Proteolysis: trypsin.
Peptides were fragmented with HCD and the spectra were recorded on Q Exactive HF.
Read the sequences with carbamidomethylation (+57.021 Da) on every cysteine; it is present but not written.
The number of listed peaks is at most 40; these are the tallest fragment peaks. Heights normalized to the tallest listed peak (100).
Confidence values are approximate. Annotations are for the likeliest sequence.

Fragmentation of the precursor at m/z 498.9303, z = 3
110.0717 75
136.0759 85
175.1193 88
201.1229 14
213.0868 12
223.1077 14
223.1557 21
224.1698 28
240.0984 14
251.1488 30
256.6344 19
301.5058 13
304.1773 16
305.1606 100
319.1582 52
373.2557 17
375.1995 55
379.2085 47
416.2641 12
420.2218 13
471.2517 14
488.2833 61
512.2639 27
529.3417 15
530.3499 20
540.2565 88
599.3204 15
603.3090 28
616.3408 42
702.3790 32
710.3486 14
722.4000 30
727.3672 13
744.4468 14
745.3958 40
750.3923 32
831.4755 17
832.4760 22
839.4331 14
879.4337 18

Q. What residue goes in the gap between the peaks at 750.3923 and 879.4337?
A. The gap comes to 129.0414. The residue that fits is glutamate (E), residue mass 129.0426.

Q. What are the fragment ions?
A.
* 175.1193 = y1 +R
* 375.1995 = y3 +AE
* 488.2833 = y4 +L
* 616.3408 = y5 +Q
* 540.2565 = b4
* 319.1582 = b5^2 +P
* 750.3923 = b6 +I
* 879.4337 = b7 +E
* 471.2517 = y4-NH3
* 599.3204 = y5-NH3
* 727.3672 = y6-H2O
* 512.2639 = a4
* 722.4000 = a6
* 136.0759 = Y immonium

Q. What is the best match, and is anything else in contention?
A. YRGYPIEQLAER (very strong, 99%)
Apparently also in the isolation window: HLAGPDTDLETHVDDVVR (4+), giving b2 251.1488, y3 373.2557, b4 379.2085, y5 603.3090, y6 702.3790, y7 839.4331